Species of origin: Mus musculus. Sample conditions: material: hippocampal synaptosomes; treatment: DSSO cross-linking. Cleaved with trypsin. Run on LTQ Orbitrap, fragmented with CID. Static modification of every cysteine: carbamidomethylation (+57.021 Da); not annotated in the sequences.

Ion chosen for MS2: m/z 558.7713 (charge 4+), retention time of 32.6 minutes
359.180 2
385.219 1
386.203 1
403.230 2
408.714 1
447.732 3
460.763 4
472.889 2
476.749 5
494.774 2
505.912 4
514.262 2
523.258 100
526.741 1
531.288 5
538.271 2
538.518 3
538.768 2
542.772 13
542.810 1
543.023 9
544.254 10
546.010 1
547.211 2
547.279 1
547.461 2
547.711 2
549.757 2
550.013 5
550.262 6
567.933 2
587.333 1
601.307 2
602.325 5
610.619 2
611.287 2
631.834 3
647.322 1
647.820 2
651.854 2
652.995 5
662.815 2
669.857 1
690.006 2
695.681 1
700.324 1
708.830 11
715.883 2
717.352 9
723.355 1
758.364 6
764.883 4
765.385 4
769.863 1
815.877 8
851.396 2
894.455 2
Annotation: 403.230: y3 +QQK, 531.288: y4 +Q, 602.325: y5 +A, 717.352: y6 +D, 359.180: y6^2, 408.714: y7^2 +V, 652.995: y17^3, 695.681: y18^3 +Q, 708.830: b12^2, 472.889: b12^3, 758.364: b13^2 +V, 505.912: b13^3, 815.877: b14^2 +D, 544.254: b14^3, 851.396: b15^2 +A, 567.933: b15^3, 610.619: b16^3 +Q, 385.219: y3-H2O, 386.203: y3-NH3, 514.262: y4-NH3, 700.324: y6-NH3, 542.772: parent-CH4SO^4, 543.023: parent-CH4SO^4 13C
Proposed sequence: M[Oxidation]QEEVARREEAAVDAQQQK (90%)
Chemical formula: C89H150N30O35S; Precursor mass error: -1.8 ppm; Explained intensity: 37%; Bond coverage: 7 of 18; Protein match: Plectin (Plec, Q9QXS1)